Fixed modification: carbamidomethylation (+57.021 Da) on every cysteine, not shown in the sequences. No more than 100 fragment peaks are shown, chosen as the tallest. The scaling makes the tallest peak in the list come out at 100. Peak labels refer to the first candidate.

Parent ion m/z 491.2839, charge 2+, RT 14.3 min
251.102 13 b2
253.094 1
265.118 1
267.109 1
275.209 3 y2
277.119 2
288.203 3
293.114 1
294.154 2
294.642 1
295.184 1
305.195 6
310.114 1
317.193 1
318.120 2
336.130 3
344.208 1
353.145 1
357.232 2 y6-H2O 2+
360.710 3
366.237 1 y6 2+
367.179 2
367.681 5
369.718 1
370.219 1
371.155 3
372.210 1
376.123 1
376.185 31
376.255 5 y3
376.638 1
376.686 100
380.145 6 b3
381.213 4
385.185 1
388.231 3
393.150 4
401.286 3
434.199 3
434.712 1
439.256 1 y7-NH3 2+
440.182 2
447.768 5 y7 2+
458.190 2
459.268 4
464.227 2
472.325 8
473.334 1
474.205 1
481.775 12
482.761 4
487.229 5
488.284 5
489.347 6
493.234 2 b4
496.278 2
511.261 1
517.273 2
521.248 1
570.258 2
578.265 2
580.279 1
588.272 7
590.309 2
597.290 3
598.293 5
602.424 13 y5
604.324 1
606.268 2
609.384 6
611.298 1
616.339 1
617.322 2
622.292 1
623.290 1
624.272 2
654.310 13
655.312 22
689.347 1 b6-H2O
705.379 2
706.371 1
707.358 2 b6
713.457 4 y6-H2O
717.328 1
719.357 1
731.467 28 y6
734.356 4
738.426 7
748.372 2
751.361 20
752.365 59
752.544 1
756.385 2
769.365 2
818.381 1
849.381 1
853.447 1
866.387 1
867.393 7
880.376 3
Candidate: SYELLTKK
Probability: 0.99
Other candidates: none
PTMs: none
Molecular formula: C45H76N10O14
Precursor error: -1.0 ppm
Matched intensity: 16%
Cleavages seen: 6 of 7
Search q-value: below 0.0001
Source protein: Methionine synthase (metH, Q1DAW7)
Residues: 479-486
Observed mass: 980.553 Da
Probably co-isolated: IDPGSESFK, charge 2, m/z 490.24; its peaks: y3 381.213, y5 597.290, y6 654.310, y7 751.361, y8 866.387

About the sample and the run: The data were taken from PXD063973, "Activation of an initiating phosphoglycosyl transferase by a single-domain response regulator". The analysed material came from Myxococcus xanthus DK 1622. Recorded for this sample: strain: DK1622 background; material: cells. Digest: trypsin. Spectra were recorded on Orbitrap Exploris 480 using HCD fragmentation.